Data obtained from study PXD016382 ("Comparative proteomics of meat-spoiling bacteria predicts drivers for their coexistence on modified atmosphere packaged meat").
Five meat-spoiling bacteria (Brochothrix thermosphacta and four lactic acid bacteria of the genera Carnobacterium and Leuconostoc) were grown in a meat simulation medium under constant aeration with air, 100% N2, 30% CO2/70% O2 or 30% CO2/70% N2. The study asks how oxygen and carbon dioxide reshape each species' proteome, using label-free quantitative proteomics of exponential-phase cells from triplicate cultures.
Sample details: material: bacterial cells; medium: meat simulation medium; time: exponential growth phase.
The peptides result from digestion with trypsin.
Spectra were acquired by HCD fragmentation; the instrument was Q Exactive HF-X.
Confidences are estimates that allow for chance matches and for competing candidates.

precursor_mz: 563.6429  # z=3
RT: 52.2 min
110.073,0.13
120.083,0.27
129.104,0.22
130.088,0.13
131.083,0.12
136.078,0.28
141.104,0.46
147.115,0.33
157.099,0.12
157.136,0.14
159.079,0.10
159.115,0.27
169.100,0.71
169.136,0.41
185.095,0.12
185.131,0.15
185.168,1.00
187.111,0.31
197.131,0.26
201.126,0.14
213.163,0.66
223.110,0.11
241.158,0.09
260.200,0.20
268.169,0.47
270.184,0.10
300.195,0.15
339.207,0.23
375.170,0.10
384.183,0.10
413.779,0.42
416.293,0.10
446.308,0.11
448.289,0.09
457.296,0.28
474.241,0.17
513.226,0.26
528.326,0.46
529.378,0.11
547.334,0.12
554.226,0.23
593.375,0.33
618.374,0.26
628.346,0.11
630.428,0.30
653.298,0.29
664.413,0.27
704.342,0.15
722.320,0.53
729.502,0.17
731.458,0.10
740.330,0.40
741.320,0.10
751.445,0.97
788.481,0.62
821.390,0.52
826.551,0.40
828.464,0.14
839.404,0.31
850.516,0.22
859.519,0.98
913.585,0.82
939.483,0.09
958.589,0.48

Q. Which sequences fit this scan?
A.
1. SAEHEVSVVSAFSVIK (prob. 0.99)

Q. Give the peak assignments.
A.
mz,ion
147.12,y_1
260.20,y_2
446.31,y_4
593.38,y_5
664.41,y_6
751.45,y_7
850.52,y_8
159.08,b_2
554.23,b_5
653.30,b_6
740.33,b_7
839.40,b_8
129.10,y_1-H2O
130.09,y_1-NH3
722.32,b_7-H2O
821.39,b_8-H2O
131.08,a_2
110.07,immonium H
120.08,immonium F
Likely co-fragmented peptide: IVSPVTGVLIK/2 at m/z 563.37, with b_2 213.16, b_3 300.20, y_5 529.38, y_6 630.43, y_7 729.50, y_8 826.55, y_9 913.59